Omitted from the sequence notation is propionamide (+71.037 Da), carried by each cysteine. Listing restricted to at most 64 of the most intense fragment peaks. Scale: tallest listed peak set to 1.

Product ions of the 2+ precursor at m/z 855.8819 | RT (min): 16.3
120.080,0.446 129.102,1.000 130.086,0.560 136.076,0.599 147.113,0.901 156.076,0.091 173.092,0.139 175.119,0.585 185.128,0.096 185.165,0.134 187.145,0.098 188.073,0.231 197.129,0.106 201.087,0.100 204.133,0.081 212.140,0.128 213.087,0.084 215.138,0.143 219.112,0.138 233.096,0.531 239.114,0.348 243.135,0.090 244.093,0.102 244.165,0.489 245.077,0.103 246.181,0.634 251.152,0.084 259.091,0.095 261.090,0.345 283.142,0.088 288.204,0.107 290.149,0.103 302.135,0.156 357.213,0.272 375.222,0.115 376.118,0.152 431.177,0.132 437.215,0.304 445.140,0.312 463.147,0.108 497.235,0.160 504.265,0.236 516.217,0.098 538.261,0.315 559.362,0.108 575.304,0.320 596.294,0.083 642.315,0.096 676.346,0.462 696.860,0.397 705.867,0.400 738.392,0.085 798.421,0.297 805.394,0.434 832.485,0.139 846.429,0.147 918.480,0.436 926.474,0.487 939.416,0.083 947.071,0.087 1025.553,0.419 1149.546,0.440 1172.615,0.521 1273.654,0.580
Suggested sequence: MEDSVGCLETAEEVK
Probability correct: 0.99
Elemental formula: C69H115N17O29S2 | Precursor error: +0.3 ppm | Explained intensity: 44% | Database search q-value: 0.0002 | Source protein: Myosin-9 (MYH9, P35579) | Position in protein: 1373-1387 | Protein's organism: Homo sapiens | Residues the ladder does not order: M1-E2, G6-C7
Peak assignments: 147.113 y1, 246.181 y2, 375.222 y3, 504.265 y4, 575.304 y5, 676.346 y6, 805.394 y7, 918.480 y8, 1149.546 y10, 261.090 b2, 376.118 b3, 463.147 b4, 129.102 y1-H2O, 130.086 y1-NH3, 357.213 y3-H2O, 445.140 b4-H2O, 233.096 a2, 302.135 internal-DSV, 431.177 internal-EDSV

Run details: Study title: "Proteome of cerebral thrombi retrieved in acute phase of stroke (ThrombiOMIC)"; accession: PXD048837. Biological source: Homo sapiens. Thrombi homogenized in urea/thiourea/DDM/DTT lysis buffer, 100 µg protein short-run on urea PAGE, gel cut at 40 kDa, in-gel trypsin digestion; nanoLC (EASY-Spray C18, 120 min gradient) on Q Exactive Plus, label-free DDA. Sample details: material: cerebral thrombus; clinical group: acute ischemic stroke with large vessel occlusion; treatment: mechanical thrombectomy; extract: gel portion 130-40 kDa, in-gel tryptic digest. Enzymatic digestion was performed using trypsin. Acquired with HCD fragmentation.